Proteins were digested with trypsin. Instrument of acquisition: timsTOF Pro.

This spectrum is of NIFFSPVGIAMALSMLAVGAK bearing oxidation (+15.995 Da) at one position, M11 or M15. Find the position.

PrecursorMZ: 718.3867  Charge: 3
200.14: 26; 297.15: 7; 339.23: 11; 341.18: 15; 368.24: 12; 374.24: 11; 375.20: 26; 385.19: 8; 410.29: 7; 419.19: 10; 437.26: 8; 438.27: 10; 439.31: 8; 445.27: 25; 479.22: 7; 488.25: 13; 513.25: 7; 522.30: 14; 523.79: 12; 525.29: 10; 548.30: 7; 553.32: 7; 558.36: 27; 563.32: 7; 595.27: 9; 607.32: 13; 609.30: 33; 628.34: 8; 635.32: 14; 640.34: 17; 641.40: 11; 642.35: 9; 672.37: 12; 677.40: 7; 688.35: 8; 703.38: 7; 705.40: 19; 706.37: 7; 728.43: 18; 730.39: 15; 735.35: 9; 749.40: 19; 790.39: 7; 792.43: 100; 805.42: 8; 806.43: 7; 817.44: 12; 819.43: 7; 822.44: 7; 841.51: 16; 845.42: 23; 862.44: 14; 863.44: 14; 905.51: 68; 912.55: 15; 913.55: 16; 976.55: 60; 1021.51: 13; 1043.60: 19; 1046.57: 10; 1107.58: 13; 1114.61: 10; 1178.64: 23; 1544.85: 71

The evidence from y8+ at 792.43, y9+ at 905.51 and y10+ at 976.55 fits M15 and not M11. The modification is on M15: NIFFSPVGIAMALSM[+15.9949]LAVGAK.

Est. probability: 0.99
Fragment matches: 792.43 y8+, 1544.85 y16+, 905.51 y9+, 976.55 y10+, 609.30 b5+, 558.36 y6+, 200.14 a2+, 375.20 b3+, 445.27 y5+, 1178.64 y12+, 845.42 b8-NH3+, 705.40 y7+, 728.43 y8-CH4SO+, 841.51 y9-CH4SO+, 913.55 y10-CH4SO+ M+1, 341.18 int(SPVG), 912.55 y10-CH4SO+, 862.44 b8+, 1107.58 y11+, 641.40 y7-CH4SO+, 374.24 y4+, 1046.57 b10+, 419.19 int(ALSM[+15.9949]), 688.35 b6-H2O+, 805.42 b7+, 706.37 b6+